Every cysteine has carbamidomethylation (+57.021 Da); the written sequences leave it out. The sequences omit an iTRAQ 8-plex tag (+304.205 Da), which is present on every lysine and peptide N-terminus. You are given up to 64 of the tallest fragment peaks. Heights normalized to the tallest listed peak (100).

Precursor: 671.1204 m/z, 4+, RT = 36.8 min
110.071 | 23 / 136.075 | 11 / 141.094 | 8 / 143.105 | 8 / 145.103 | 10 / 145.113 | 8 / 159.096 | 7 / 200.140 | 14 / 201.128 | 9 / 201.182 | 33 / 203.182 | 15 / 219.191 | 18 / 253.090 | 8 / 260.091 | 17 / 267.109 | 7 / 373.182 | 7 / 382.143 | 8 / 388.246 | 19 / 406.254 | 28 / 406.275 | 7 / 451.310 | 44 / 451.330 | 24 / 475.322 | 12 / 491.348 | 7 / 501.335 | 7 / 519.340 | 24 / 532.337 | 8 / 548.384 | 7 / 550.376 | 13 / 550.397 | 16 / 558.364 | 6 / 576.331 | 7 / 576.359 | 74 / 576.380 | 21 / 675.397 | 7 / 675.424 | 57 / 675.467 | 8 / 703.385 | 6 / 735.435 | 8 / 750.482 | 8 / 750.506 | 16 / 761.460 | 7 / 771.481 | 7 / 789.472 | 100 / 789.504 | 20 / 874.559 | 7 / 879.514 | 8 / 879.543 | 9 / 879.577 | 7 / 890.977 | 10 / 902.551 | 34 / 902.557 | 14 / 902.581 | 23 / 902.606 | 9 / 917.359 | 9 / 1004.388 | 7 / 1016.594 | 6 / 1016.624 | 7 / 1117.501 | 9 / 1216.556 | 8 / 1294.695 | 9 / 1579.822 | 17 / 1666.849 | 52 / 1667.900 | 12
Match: TLGVNLISGDLYDHESLVK - 99%
Modified residues: only the fixed ones
Elemental formula: C106[13C]14H197N29[15N]2O37
Calculated mass: 2680.4897 Da
Precursor error: -13.9 ppm
Matched intensity: 52%
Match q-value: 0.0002
Neutral mass: 2680.452 Da
Order taken from the database: G9-L11, Y12-D13, S16-L17
Fragment ions: 110.071 = imm H, 136.075 = imm Y, 253.090 = internal-DH, 406.254 = b1, 451.310 = y1, 491.348 = a2, 501.335 = b2-H2O, 519.340 = b2, 550.376 = y2, 558.364 = b3-H2O, 576.359 = b3, 675.424 = b4, 750.506 = y4, 771.481 = b5-H2O, 789.472 = b5, 874.559 = a6, 879.543 = y5, 902.557 = b6, 1016.594 = y6, 1294.695 = y8, 1579.822 = y11, 1666.849 = y12

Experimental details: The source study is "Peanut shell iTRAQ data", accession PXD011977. Species: Arachis hypogaea. Recorded for this sample: run type: fraction series; material: shell; extract: high-pH reversed-phase peptide fraction; itraq channels: mixed treatment conditions. The protein sample was treated with trypsin for digestion. MS/MS acquired on TripleTOF 5600.